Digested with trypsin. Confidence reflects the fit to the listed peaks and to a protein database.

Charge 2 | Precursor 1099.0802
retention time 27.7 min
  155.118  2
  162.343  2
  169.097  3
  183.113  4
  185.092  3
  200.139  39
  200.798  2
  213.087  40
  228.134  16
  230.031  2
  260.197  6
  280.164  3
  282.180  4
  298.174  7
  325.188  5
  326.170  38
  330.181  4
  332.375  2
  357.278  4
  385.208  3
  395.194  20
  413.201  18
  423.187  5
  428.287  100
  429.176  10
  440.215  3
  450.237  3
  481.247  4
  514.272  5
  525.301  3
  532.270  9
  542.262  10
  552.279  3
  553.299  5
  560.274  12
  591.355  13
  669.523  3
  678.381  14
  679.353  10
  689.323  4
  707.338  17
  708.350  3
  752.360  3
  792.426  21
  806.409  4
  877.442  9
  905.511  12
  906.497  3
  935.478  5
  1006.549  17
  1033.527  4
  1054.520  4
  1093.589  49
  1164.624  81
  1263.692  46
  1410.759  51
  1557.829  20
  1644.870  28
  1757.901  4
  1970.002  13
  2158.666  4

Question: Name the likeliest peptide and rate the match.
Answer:
#1 NLPDLSFFVASTLNSYPALK: 0.99

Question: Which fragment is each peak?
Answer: 260.197 [y2 +LK], 428.287 [y4 +PA], 591.355 [y5 +Y], 678.381 [y6 +S], 792.426 [y7 +N], 905.511 [y8 +L], 1006.549 [y9 +T], 1093.589 [y10 +S], 1164.624 [y11 +A], 1263.692 [y12 +V], 1410.759 [y13 +F], 1557.829 [y14 +F], 1644.870 [y15 +S], 1970.002 [y18 +PDL], 228.134 [b2 +NL], 325.188 [b3 +P], 440.215 [b4 +D], 553.299 [b5 +L], 1033.527 [b9], 423.187 [b4-17], 200.139 [a2], 525.301 [a5], 169.097 [int(PA)], 185.092 [int(PD-28)], 213.087 [int(PD)], 282.180 [int(PAL)], 326.170 [int(LPD)], 413.201 [int(PDLS)], 481.247 [int(SFFV)], 560.274 [int(PDLSF)], 707.338 [int(PDLSFF)]

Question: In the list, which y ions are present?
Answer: y2, y4, y5, y6, y7, y8, y9, y10, y11, y12, y13, y14, y15 and y18.

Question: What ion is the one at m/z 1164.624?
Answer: The peak at m/z 1164.624 belongs to y11, i.e. the last 11 residues (ASTLNSYPALK), charge 1+.

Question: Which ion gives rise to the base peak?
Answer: That peak, m/z 428.287, is y4: the last 4 residues (PALK), charge 1+.